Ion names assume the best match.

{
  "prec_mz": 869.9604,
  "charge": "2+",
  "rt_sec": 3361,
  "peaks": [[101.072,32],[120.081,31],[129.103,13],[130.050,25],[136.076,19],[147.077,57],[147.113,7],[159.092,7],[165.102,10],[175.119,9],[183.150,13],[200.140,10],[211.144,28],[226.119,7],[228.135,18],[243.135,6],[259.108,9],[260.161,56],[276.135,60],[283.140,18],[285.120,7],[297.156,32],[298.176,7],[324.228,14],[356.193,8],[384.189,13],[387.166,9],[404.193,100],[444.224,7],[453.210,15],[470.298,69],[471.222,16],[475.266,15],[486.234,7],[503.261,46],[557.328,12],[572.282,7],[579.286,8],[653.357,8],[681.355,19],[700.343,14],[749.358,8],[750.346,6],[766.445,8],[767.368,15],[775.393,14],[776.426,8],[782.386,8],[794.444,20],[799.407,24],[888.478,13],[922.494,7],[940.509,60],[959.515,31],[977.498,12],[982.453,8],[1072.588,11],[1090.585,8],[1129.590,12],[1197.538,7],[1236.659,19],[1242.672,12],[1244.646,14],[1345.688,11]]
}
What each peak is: 147.08 [y1 +Q], 260.16 [y2 +L], 470.30 [y4 +PL], 557.33 [y5 +S], 940.51 [y9], 1236.66 [y12 +PAQ], 276.14 [b2 +FQ], 404.19 [b3 +Q], 503.26 [b4 +V], 799.41 [b7 +PAQ], 130.05 [y1-NH3], 243.14 [y2-NH3], 922.49 [y9-H2O], 259.11 [b2-NH3], 387.17 [b3-NH3], 486.23 [b4-NH3], 782.39 [b7-NH3], 475.27 [a4], 183.15 [int. PL-CO], 200.14 [int. QV-CO], 211.14 [int. PL], 226.12 [int. QP], 228.14 [int. QV], 283.14 [int. QPG], 297.16 [int. PAQ], 298.18 [int. SPL], 324.23 [int. PLL], 356.19 [int. QQV], 384.19 [int. PGQT], 471.22 [int. PGQTS], 579.29 [int. PAQPGQ], 101.07 [immonium Q], 120.08 [immonium F]
Sequence: FQQVPAQPGQTSPLLQ (very strong, 99%)
Error: +0.7 ppm; Share of listed intensity explained: 70%; Bonds covered: 8 of 15; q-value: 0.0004; Precursor neutral mass: 1737.906 Da; Specificity: one end was not made by the enzyme; Order not fixed by the main ion series: F1-Q2, P5-Q7, P8-T11, P13-L14

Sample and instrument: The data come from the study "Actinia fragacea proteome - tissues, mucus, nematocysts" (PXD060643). This one is from Actinia fragacea. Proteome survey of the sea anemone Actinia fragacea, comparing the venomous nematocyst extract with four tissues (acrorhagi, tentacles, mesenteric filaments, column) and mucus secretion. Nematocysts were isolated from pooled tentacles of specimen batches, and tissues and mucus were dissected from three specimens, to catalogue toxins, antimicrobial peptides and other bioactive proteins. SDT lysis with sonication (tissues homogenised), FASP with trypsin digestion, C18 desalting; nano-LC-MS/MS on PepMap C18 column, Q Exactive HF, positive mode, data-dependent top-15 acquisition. Sample conditions: extract: SDT buffer protein extract, trypsin digest. Peptides were generated by digestion with trypsin. The mass spectrometer used was Q Exactive HF, with HCD as the fragmentation method.